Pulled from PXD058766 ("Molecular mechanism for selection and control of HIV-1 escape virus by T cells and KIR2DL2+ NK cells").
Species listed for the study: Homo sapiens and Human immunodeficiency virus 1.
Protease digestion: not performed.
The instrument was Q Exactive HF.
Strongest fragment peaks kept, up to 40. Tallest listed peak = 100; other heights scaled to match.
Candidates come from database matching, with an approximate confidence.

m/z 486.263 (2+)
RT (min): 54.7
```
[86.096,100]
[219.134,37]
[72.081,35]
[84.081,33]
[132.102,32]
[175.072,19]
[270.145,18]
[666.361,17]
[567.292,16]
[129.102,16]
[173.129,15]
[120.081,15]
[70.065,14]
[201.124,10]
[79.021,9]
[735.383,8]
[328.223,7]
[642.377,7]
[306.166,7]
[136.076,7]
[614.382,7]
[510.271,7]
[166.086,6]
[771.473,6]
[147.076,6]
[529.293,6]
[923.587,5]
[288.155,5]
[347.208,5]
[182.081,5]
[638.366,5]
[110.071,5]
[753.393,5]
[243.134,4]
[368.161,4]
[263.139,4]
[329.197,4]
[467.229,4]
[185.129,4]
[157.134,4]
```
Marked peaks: 132.102: y1 +L | 219.134: y2 +S | 306.166: y3 +S | 347.208: b3 +KAF | 510.271: b4 +Y | 567.292: b5 +G | 666.361: b6 +V | 753.393: b7 +S | 201.124: y2-H2O | 288.155: y3-H2O | 329.197: b3-H2O | 735.383: b7-H2O | 638.366: a6 | 147.076: internal SS-CO | 175.072: internal SS | 368.161: internal FYG | 467.229: internal FYGV | 72.081: imm(V) | 84.081: imm(K-NH3) | 86.096: imm(L/I) | 120.081: imm(F) | 136.076: imm(Y)
Match: KAFYGVSSL
Probability: 99%
PTMs: none
Formula: C46H70N10O13
Monoisotopic mass: 970.5124 Da
Intensity explained: 73%
Bonds covered: 6 of 8
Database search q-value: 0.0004
Protein match: Zinc finger protein 2 (ZNF2, Q9BSG1)
Species: Homo sapiens
Neutral mass: 970.511 Da